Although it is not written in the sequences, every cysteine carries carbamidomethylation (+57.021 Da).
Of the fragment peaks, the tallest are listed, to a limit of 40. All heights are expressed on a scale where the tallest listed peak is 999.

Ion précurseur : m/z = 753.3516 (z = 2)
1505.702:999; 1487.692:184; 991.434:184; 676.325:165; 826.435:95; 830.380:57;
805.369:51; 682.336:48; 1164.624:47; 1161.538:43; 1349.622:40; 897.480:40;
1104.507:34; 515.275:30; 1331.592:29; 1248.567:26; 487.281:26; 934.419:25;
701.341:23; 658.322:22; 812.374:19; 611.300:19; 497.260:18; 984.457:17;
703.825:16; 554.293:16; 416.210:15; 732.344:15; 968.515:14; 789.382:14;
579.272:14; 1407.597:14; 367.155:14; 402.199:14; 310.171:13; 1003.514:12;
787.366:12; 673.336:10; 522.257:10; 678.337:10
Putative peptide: VGTSGLGEEPGPDYK (confidence 0.99)
Chemical formula: C65H100N16O25 | Share of listed intensity explained: 78% | Backbone bonds with an ion: 12 of 14 | Protein's organism: Periconia digitata | Observed mass: 1504.689 Da | Residues the ladder does not order: P12-D13, Y14-K15
Labelled peaks:
mz,ion
310.17,y2
402.20,b5
487.28,a6
497.26,b6-H2O
515.28,b6
522.26,y4
554.29,b7-H2O
579.27,y5
658.32,y6-H2O
676.33,y6
701.34,b8
703.83,y14++
787.37,y7-H2O
805.37,y7
812.37,b9-H2O
830.38,b9
934.42,y8
984.46,b11
991.43,y9
1104.51,y10
1161.54,y11
1248.57,y12
1331.59,y13-H2O
1349.62,y13
1505.70,prec

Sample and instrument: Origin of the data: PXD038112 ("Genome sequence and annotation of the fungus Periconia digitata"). Source species: Periconia digitata. Experimental condition: strain: Y3 (CNCM I-4278); material: mycelium. Proteolysis was carried out with trypsin. Measured on timsTOF Pro.